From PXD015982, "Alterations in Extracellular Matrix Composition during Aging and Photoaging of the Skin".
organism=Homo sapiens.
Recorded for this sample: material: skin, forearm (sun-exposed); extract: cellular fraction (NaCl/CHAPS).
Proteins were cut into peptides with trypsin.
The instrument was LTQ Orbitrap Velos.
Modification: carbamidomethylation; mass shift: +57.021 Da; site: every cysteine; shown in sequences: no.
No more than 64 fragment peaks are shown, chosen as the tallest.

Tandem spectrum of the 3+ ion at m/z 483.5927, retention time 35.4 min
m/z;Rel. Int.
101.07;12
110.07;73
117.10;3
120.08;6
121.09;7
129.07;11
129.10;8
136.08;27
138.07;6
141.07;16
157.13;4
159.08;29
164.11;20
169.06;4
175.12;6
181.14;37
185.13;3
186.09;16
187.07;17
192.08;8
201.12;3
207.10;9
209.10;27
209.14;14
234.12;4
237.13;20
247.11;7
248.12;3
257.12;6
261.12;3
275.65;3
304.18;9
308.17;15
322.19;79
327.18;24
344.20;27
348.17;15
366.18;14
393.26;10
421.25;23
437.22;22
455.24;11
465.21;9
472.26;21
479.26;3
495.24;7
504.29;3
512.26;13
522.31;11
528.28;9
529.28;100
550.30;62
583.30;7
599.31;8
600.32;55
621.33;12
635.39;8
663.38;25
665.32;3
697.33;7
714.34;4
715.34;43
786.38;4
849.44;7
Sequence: IAHVELADAGQYR(+6.02)
Certainty: 0.99
Also possible: none in contention
Modifications: a heavy SILAC label on R13; Share of listed intensity explained: 85%; Cleavages seen: 11 of 12; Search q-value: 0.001; Order not shown by the fragments: I1-A2
Ion assignments: imm Q = 101.07 | imm H = 110.07 | int AG = 129.07 | imm Y = 136.08 | a2 = 157.13 | int AD-CO = 159.08 | y1-NH3 = 164.11 | y1 = 181.14 | b2 = 185.13 | int GQ = 186.09 | int AD = 187.07 | int AH = 209.10 | int HV-CO = 209.14 | int HV = 237.13 | int AGQ = 257.12 | b5++ = 275.65 | b3-H2O = 304.18 | int AHV = 308.17 | b3 = 322.19 | y2-NH3 = 327.18 | y2 = 344.20 | int HVE-H2O = 348.17 | int HVE = 366.18 | a4 = 393.26 | b4 = 421.25 | int AHVE = 437.22 | y3-NH3 = 455.24 | y3 = 472.26 | y4-NH3 = 512.26 | y4 = 529.28 | b5 = 550.30 | y5-NH3 = 583.30 | y5 = 600.32 | a6 = 635.39 | b6 = 663.38 | y6-H2O = 697.33 | y6 = 715.34 | y7 = 786.38 | b8 = 849.44